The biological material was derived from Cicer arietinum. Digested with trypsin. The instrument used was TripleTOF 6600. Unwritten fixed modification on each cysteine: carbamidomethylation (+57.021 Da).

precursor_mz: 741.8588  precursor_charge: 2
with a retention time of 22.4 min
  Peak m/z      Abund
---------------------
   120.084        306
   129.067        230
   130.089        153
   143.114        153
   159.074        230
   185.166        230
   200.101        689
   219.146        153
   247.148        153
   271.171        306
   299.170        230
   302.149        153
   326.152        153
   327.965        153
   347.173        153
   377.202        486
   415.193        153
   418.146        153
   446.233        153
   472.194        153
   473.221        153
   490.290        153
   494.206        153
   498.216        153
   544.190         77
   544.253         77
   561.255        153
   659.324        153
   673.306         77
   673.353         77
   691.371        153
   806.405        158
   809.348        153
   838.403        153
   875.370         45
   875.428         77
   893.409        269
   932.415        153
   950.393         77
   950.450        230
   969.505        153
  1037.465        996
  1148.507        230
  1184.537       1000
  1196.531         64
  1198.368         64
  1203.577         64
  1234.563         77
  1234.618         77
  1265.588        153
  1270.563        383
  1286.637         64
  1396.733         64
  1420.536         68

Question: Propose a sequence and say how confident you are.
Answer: GAAVFSGSDSNITEK
Assignment confidence: 99%
Alternatives: nothing close

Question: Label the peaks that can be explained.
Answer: y3 at 377.202 | y4 at 490.290 | y6 at 691.371 | y7 at 806.405 | y8 at 893.409 | y9 at 950.450 | y10 at 1037.465 | y11 at 1184.537 | b2 at 129.067 | b3 at 200.101 | b4 at 299.170 | b5 at 446.233 | y6-H2O at 673.353 | y9-H2O at 932.415 | y12-H2O at 1265.588 | b8-H2O at 659.324 | imm. F at 120.084

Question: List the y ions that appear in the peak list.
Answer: y3, y4, y6, y7, y8, y9, y10 and y11.

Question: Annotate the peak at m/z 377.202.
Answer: Assignment for m/z 377.202: y3, i.e. the last 3 residues (TEK), charge 1+.

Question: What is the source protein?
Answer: Probable solanesyl-diphosphate synthase 3, chloroplastic (LOC101502183, A0A1S2XIH4), residues 283 to 297.

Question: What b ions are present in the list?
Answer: b2, b3, b4 and b5.